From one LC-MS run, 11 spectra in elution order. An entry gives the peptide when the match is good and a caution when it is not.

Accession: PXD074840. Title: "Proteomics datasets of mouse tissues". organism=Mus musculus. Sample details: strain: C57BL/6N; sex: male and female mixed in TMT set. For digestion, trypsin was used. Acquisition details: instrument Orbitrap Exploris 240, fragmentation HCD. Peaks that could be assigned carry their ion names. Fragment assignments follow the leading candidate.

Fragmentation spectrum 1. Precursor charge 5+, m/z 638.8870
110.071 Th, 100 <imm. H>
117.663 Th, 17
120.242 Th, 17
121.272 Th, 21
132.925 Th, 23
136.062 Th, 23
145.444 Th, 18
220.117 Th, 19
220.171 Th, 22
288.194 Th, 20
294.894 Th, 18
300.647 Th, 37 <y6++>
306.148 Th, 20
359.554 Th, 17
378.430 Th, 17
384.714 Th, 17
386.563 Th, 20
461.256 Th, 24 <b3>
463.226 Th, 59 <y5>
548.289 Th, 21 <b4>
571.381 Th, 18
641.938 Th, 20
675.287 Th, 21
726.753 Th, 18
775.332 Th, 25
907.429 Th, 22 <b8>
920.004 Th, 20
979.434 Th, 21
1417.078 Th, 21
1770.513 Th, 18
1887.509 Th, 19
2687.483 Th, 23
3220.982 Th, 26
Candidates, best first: {"(tmt)-SGSSQSSGLEEHGSSSHQSHSSGHHGSGSR": 0.60}

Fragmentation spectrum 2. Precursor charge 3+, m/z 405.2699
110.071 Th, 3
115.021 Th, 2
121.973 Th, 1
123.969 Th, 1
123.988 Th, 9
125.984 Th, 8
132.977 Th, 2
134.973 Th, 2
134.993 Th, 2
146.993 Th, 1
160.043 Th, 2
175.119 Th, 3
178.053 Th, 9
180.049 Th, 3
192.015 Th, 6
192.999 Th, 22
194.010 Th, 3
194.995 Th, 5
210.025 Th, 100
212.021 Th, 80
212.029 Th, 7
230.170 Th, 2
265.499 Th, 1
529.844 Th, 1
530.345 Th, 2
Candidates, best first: none found

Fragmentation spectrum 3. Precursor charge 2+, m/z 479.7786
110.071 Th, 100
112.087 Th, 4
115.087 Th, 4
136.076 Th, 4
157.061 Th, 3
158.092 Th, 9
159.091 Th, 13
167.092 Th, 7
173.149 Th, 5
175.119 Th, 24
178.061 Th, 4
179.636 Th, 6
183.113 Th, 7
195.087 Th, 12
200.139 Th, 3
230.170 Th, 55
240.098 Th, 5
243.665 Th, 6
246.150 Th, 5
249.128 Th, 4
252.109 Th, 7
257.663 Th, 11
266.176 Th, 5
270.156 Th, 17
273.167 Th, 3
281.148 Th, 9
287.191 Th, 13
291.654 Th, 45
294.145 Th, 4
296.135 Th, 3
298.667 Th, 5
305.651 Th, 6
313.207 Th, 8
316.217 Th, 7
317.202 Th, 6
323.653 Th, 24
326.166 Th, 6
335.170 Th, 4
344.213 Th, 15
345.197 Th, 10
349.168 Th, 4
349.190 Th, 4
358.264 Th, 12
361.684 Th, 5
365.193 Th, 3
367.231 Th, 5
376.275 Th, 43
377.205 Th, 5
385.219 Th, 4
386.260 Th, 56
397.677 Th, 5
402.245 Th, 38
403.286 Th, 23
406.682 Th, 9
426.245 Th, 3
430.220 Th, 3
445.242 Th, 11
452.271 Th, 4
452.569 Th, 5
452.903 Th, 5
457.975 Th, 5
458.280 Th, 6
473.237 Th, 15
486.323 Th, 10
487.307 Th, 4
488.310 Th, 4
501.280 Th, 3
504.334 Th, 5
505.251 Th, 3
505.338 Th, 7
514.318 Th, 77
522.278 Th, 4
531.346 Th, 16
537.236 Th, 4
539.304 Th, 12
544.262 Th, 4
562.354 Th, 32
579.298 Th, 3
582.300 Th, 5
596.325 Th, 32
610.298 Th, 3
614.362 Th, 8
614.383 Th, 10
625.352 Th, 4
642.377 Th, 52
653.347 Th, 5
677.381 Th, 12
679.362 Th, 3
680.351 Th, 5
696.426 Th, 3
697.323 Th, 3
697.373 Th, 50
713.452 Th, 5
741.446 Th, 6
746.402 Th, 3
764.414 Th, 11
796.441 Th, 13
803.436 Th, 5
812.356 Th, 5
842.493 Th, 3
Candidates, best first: no reliable match
A peptide near this m/z would explain some peaks: (tmt)-GVQQVTGHGGLR/3 at m/z 479.94, with y1 175.119, b2 386.260, y4 402.245, b3 514.318, y5 539.304, y6 596.325, b4 642.377, y7 697.373, b5 741.446, y8 796.441, b6 842.493

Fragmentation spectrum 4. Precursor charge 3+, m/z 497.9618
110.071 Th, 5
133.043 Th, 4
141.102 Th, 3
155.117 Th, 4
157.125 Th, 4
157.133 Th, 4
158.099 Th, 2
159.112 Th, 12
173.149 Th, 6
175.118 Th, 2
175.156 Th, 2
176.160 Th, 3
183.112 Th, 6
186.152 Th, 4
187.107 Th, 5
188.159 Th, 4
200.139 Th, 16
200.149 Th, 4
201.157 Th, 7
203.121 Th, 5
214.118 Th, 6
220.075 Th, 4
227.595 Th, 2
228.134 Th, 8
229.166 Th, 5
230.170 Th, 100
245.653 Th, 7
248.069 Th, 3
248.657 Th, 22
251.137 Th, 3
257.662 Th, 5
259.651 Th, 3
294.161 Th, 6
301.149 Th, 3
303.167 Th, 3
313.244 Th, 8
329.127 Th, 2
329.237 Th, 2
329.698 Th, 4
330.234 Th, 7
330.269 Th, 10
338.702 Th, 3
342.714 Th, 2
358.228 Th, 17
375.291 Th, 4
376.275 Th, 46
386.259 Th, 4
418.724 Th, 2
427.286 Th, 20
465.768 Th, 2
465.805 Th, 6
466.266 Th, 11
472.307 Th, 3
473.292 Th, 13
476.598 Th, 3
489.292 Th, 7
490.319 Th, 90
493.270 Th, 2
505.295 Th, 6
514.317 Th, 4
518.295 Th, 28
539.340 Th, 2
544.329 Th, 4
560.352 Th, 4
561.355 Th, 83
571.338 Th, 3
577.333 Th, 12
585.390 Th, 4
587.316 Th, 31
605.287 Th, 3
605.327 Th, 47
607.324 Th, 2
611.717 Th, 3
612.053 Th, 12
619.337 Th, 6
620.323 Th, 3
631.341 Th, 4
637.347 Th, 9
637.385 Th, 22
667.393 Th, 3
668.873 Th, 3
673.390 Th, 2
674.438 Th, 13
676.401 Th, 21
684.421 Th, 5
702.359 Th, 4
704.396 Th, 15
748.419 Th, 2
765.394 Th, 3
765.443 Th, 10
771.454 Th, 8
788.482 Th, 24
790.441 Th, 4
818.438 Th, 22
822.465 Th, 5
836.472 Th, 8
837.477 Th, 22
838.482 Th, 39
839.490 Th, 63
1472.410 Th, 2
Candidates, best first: no reliable match

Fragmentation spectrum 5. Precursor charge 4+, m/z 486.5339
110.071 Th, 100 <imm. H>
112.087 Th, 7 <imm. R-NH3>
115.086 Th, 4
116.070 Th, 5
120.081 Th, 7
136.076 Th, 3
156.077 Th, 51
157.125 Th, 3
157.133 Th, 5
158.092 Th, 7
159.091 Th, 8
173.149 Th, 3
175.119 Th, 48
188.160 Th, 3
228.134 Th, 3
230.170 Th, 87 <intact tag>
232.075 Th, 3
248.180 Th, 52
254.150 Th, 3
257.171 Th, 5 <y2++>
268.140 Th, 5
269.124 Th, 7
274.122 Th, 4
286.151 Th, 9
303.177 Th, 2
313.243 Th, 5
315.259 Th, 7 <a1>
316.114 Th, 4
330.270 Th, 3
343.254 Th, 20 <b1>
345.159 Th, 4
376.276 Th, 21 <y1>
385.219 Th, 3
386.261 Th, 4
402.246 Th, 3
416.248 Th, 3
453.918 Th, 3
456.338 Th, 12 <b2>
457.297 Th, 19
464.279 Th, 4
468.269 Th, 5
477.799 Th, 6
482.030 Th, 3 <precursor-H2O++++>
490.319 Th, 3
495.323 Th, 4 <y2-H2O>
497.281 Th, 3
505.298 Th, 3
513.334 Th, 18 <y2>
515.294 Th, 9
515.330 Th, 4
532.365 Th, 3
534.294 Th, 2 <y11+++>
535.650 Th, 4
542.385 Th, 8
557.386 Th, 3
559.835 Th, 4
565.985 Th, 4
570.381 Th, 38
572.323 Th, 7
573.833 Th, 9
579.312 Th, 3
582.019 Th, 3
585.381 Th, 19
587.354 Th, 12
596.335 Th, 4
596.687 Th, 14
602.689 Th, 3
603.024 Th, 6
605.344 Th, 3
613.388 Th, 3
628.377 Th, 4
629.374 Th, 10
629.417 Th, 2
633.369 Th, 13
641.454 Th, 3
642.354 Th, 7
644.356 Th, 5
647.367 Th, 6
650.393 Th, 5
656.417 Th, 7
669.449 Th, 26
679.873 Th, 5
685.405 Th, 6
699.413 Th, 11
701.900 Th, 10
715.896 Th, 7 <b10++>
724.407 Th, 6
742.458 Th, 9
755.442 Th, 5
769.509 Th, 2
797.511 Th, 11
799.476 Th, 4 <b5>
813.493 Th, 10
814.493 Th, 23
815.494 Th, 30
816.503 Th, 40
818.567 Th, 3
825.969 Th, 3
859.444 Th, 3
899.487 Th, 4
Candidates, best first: {"(tmt)-LLDEVIQSM(ox)RHK(tmt)": 0.40}

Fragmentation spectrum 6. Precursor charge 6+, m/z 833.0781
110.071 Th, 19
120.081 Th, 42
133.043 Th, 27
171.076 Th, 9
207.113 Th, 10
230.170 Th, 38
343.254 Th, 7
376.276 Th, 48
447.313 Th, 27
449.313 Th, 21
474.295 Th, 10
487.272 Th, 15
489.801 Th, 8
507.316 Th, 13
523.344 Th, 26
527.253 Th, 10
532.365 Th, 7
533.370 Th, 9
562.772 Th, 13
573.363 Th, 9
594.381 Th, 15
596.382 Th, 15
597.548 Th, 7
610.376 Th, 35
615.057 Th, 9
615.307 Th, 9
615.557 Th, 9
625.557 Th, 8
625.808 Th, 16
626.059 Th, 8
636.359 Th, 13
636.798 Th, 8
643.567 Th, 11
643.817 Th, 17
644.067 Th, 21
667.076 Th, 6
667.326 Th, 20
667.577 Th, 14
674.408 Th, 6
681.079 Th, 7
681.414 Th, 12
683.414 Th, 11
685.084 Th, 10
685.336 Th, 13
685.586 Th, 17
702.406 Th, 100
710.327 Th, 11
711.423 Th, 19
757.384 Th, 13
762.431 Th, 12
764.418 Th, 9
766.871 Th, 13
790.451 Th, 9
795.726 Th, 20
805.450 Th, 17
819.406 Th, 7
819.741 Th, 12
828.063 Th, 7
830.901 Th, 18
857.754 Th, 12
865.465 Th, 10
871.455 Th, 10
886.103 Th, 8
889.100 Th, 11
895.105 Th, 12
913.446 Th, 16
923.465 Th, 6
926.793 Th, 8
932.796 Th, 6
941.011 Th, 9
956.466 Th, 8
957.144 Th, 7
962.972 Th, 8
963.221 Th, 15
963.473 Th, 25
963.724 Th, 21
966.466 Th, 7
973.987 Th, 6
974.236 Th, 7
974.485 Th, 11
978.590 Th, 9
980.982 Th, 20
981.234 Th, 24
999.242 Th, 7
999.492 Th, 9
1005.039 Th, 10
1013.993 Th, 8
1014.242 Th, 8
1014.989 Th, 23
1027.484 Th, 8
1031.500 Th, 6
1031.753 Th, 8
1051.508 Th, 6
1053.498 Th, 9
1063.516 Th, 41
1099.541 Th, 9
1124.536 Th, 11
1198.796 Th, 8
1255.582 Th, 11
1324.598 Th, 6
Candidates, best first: not identified

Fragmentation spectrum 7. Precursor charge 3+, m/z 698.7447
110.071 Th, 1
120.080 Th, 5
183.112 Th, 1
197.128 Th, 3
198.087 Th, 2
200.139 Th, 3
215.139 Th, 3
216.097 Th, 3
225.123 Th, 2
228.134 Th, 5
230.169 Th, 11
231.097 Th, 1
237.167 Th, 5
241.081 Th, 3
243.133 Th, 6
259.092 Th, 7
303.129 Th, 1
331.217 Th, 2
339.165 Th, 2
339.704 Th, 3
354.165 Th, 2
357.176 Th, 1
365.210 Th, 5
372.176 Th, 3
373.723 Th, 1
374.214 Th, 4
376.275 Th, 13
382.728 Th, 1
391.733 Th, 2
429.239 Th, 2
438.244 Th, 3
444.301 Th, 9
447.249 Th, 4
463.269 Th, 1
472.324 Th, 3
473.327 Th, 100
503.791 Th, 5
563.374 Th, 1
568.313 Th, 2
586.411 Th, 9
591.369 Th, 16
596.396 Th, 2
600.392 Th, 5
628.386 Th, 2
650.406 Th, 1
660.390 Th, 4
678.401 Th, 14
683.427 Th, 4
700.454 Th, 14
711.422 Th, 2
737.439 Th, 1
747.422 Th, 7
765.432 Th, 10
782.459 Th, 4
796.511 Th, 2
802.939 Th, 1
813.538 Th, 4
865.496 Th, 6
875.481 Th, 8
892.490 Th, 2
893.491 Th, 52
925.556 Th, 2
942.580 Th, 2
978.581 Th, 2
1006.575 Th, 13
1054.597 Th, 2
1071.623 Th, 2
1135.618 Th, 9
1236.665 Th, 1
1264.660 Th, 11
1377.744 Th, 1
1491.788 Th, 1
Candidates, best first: unassigned

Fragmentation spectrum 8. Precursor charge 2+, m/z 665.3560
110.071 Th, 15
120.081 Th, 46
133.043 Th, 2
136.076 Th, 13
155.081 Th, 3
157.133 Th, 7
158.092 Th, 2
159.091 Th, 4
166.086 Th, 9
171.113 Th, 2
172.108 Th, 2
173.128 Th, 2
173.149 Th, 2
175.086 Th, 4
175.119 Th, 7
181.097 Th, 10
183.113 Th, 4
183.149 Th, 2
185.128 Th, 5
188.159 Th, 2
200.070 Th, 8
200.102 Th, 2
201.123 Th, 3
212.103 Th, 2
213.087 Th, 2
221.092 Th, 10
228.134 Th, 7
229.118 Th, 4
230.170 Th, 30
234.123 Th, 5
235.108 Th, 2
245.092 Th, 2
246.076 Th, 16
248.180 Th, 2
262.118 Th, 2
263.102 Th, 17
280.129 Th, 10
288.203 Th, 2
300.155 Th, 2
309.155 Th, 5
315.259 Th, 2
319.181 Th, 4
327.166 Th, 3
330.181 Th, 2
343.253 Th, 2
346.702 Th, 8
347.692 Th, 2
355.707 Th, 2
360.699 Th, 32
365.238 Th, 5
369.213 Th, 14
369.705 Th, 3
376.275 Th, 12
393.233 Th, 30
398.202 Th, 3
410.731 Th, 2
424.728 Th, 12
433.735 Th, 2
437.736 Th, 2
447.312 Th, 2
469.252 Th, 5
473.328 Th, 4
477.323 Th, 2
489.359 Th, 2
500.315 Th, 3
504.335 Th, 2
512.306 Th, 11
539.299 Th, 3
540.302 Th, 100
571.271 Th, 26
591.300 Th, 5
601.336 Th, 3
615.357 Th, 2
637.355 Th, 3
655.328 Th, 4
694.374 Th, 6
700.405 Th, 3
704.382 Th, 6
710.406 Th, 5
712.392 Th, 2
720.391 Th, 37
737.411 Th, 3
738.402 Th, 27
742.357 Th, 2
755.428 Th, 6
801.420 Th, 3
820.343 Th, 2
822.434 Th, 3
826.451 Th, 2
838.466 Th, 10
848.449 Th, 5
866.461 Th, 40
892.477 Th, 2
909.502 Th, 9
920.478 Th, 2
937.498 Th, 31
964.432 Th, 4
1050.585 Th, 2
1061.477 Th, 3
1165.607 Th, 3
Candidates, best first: no confident match

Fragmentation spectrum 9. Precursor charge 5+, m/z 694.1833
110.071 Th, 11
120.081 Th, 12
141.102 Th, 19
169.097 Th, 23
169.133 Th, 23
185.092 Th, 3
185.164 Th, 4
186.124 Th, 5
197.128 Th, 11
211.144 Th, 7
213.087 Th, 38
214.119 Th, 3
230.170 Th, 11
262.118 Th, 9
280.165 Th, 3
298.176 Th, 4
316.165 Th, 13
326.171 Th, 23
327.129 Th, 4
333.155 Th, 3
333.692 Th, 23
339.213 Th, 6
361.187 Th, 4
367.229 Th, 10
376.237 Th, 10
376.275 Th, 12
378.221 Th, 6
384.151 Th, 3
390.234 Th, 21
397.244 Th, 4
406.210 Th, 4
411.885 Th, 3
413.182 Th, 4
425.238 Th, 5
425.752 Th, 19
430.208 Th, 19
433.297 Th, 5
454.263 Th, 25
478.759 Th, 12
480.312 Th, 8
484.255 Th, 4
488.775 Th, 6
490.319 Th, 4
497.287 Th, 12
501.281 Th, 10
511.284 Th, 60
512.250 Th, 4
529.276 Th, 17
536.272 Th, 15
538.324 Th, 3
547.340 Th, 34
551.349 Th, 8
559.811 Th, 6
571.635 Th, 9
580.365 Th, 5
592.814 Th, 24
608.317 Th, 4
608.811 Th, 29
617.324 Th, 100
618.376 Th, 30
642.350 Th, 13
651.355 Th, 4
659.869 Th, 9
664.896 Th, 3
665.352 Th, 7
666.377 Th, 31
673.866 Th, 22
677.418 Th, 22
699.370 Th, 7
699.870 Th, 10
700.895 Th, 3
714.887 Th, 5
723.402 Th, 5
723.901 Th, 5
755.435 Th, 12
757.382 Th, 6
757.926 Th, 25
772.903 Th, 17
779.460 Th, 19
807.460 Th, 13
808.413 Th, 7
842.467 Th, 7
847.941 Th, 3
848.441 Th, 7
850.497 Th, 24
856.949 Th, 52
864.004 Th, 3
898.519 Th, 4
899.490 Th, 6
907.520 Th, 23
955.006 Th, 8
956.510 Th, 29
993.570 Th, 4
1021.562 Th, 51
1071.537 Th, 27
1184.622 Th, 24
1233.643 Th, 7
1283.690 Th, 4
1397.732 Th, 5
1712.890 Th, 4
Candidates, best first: unknown

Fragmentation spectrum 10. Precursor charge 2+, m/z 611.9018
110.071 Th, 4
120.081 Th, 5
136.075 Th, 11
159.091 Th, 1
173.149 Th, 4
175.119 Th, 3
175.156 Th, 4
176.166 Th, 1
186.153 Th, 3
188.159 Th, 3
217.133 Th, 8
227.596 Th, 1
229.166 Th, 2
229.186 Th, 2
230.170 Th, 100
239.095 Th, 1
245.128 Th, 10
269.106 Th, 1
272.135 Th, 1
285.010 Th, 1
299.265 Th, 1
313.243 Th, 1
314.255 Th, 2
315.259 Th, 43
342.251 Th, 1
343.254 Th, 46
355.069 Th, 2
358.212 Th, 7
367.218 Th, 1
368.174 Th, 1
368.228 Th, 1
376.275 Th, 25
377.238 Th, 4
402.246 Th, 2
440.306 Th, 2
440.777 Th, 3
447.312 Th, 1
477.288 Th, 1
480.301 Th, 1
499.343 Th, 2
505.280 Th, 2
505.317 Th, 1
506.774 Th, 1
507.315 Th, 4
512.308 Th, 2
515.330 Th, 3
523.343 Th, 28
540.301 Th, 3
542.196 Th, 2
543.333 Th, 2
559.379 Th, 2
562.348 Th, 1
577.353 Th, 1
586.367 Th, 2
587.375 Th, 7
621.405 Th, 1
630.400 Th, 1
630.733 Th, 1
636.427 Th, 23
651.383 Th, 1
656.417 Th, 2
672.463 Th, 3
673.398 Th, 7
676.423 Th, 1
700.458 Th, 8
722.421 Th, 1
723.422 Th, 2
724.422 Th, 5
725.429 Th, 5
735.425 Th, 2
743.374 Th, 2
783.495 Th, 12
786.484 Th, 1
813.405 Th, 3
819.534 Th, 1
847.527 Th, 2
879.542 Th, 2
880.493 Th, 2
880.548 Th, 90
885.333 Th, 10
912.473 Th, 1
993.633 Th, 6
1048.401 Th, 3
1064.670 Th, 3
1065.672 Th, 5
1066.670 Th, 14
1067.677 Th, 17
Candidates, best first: not identified

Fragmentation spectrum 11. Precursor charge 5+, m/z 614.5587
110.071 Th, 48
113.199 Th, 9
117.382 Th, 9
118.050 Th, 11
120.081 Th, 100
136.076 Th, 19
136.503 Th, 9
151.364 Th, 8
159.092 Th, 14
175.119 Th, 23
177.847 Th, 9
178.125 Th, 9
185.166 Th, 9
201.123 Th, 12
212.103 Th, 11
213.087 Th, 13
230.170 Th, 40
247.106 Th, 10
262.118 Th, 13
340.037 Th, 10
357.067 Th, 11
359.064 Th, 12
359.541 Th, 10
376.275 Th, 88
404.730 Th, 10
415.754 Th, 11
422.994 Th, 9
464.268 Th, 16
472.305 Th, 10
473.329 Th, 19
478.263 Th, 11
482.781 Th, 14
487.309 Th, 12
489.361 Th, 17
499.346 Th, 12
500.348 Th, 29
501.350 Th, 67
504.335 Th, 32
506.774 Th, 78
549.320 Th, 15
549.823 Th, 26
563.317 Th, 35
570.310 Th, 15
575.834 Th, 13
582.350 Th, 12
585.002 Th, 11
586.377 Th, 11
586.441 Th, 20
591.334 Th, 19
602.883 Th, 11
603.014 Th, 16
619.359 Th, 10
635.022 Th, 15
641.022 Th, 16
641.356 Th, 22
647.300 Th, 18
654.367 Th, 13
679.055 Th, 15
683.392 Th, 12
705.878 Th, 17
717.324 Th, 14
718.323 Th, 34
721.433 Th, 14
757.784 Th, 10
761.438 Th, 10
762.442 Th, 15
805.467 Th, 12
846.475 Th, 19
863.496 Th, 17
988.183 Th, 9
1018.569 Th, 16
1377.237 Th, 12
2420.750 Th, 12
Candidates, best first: none found